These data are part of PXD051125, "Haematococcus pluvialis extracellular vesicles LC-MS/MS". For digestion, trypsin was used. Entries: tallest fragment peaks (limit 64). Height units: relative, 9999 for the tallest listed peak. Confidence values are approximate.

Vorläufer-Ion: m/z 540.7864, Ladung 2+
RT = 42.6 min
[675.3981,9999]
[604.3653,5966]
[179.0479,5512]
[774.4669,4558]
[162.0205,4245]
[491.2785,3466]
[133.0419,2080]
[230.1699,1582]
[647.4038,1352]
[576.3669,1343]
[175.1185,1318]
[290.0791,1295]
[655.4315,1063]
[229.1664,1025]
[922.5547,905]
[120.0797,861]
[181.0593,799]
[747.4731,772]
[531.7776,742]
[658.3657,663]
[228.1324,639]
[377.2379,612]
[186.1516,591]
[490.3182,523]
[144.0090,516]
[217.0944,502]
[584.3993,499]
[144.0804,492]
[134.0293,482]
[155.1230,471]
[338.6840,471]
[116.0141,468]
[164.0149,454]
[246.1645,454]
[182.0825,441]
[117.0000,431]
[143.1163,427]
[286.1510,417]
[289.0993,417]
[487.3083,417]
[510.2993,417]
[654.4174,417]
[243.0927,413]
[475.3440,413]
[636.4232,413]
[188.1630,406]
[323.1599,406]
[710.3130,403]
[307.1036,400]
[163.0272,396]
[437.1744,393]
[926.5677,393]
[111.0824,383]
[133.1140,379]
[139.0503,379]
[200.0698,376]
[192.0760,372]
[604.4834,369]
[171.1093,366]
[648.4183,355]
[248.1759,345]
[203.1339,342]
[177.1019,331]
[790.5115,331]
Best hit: (+229.16)-FNLAVQC(+57.02) [confident, 99%]
PTMs: a TMT 6/10/11-plex tag on the N-terminus and carbamidomethylation on C7
Monoisotopic mass: 1079.5637 Da
Share of listed intensity explained: 60%
Cleavages seen: 6 of 6
Precursor neutral mass: 1079.558 Da
Peptide ends: one end was not made by the enzyme
Order taken from the database: none
Fragment matches: [(120.0797, "imm. F"), (133.0419, "imm. C(cam)"), (179.0479, "y1"), (228.1324, "int(NL)"), (230.1699, "cleaved tag"), (290.0791, "y2-17"), (307.1036, "y2"), (377.2379, "b1"), (491.2785, "b2"), (531.7776, "precursor-18^2"), (576.3669, "a3"), (604.3653, "b3"), (647.4038, "a4"), (658.3657, "b4-17"), (675.3981, "b4"), (774.4669, "b5")]